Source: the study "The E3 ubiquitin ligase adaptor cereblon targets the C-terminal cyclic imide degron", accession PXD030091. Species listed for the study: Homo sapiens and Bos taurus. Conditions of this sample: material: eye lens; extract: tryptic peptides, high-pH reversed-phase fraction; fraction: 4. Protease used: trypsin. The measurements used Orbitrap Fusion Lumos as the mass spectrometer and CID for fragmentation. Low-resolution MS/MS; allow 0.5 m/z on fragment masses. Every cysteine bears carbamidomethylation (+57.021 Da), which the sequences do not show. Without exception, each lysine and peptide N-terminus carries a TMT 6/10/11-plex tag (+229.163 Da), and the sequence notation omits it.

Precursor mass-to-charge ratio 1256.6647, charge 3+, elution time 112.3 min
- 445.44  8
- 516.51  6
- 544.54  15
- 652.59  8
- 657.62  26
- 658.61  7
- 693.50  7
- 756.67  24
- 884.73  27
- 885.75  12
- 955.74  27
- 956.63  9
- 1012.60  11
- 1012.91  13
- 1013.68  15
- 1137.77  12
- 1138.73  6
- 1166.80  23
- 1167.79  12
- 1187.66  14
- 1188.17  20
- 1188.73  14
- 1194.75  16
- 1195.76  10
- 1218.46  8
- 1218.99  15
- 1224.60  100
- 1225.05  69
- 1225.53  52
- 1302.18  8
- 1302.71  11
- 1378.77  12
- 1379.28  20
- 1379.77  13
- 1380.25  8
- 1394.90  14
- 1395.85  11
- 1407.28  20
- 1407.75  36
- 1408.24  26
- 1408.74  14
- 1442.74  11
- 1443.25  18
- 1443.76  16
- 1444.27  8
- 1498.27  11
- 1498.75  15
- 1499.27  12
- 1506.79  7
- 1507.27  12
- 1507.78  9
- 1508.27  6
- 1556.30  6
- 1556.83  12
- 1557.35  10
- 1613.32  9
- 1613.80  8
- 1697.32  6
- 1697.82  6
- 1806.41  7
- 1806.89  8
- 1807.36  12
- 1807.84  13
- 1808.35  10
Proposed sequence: no confident match
Precursor neutral mass: 3766.972 Da